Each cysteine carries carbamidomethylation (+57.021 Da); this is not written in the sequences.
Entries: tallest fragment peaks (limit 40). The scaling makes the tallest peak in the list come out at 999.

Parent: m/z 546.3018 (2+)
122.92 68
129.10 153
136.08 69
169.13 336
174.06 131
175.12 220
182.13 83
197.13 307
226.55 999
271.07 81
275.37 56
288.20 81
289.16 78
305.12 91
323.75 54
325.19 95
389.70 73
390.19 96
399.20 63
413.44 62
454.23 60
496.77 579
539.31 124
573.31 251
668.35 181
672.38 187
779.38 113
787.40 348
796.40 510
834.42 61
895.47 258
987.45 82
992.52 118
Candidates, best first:
1. VPVQEHINR: high
PTMs: none
Molecular formula: C47H78N16O14
Calculated mass: 1090.5883 Da
Mass error: +0.6 ppm
Explained intensity: 52%
Bonds covered: 7 of 8
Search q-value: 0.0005
From protein: Isocitrate lyase (FOMPIDRAFT_1024615, S8E0X9)
Residues: 212-220
Measured neutral mass: 1090.589 Da
Cleavage: one end was not made by the enzyme
Peaks accounted for:
122.92 68 none
129.10 153 none
136.08 69 none
169.13 336 a2
174.06 131 none
175.12 220 y1
182.13 83 none
197.13 307 b2
226.55 999 none
271.07 81 none
275.37 56 none
288.20 81 none
289.16 78 y2
305.12 91 none
323.75 54 none
325.19 95 internal PVQ
389.70 73 y6-H2O^2+
390.19 96 y6-NH3^2+
399.20 63 none
413.44 62 none
454.23 60 internal PVQE
496.77 579 y8^2+
539.31 124 y4
573.31 251 none
668.35 181 y5
672.38 187 none
779.38 113 y6-NH3
787.40 348 none
796.40 510 y6
834.42 61 none
895.47 258 y7
987.45 82 none
992.52 118 y8

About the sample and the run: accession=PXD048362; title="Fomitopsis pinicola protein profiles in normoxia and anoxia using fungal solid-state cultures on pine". The sample was taken from Fomitopsis pinicola. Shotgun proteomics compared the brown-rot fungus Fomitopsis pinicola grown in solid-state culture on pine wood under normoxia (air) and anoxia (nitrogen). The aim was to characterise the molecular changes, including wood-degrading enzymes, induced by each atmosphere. The peptides result from digestion with trypsin. Tandem mass spectra were obtained on Orbitrap Exploris 480.